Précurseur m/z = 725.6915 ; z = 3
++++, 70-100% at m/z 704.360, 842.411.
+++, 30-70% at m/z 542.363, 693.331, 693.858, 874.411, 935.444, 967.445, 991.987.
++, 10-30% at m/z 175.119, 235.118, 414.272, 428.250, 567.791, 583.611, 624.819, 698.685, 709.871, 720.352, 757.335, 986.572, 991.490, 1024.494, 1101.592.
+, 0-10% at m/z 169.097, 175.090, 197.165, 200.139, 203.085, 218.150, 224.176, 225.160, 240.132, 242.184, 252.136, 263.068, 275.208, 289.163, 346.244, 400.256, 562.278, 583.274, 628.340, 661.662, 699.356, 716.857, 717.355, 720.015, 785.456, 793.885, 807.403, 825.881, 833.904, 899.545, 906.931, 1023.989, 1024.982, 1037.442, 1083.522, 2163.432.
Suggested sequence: KLGEPHSIDRLGDASYNM[Oxidation]R (90%)
PTMs: oxidation on M18
Chemical formula: C91H147N29O31S
Explained intensity: 53%
Protein match: Soluble lytic murein transglycosylase SdpA (sdpA, A0A0H3C7P1)
Taxon: Caulobacter vibrioides
Neutral mass: 2174.053 Da
Order not shown by the fragments: G3-E4, H6-D13, A14-M18
Ion assignments:
y1+: 175.119
b2-H2O+: 224.176
b2-NH3+: 225.160
b2+: 242.184
a4+: 400.256
b4+: 428.250
y6-CH4SO+: 693.331
prec-CH4SO+++: 704.360
b13++: 709.871
prec-NH3+++: 720.015
y6+: 757.335
y14-CH4SO++: 793.885
y14++: 825.881
y15-CH4SO++: 842.411
y15++: 874.411
y17-CH4SO++: 935.444
y17++: 967.445
b18-H2O++: 991.987
y18++: 1023.989

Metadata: The sample originates from Caulobacter vibrioides. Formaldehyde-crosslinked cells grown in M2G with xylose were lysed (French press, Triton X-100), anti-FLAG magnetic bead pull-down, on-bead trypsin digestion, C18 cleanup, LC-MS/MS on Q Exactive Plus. The sample: strain: NA1000 derivative; material: cells; extract: anti-FLAG co-immunoprecipitation after formaldehyde crosslinking. Peptides were generated by digestion with trypsin. Instrument = Q Exactive Plus; fragmentation = HCD.